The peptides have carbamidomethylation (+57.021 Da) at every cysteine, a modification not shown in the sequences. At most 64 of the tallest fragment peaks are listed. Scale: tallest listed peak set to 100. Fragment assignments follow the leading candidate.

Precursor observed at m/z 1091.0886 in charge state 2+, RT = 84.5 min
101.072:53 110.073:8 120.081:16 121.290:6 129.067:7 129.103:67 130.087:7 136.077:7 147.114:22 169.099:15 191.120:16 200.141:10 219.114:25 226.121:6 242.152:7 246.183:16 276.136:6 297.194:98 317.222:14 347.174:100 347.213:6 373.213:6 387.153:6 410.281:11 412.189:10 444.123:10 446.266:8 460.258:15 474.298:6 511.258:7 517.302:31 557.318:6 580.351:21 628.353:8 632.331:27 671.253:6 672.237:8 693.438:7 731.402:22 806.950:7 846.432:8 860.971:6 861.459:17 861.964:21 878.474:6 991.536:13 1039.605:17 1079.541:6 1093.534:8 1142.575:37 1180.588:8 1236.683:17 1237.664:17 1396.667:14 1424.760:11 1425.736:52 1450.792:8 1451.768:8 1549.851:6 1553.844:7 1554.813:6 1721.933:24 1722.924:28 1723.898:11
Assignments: 347.174 b3, 297.194 int. PAK, 129.103 y1-H2O, 101.072 Q immonium, 1425.736 y14, 1142.575 y11, 517.302 y5, 1722.924 y17 M+1, 632.331 y6, 219.114 b2, 1721.933 y17, 731.402 y7, 147.114 y1, 861.964 y17(2+) M+1, 580.351 int. PAKPSV, 861.459 y17(2+), 1039.605 b10, 246.183 y2, 120.081 F immonium, 191.120 a2, 460.258 b4, 169.099 int. PA, 317.222 y3, 410.281 int. LPAK, 412.189 int. PQAD, 200.141 int. AK, 446.266 y4, 628.353 b6, 846.432 y8, 1450.792 b14, 130.087 y1-NH3, 511.258 int. PQADV, 1553.844 y15, 242.152 int. QL, 226.121 int. PQ, 557.318 b5, 387.153 int. N(deam)AEA, 1549.851 b15, 276.136 int. FQ
Candidate peptides:
1. AFQLPAKPSVPQADVN(deam)AEAVK (firm)
Formula: C98H157N25O31
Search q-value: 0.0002
From protein: F1F0 ATP synthase subunit h (ATP14, A0A1D8PHL7)
Taxon: Candida albicans
Residues whose order the peaks leave open: A1-F2, P8-V10, P11-A13

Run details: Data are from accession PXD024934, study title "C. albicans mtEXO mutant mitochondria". Source species: Candida albicans. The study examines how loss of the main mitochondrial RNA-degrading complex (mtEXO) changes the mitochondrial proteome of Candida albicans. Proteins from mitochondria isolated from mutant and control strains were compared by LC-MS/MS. Sample conditions: material: isolated mitochondria; extract: FASP trypsin digest. The enzyme used for digestion was trypsin. Peptides were fragmented with HCD and the spectra were recorded on LTQ Orbitrap Elite.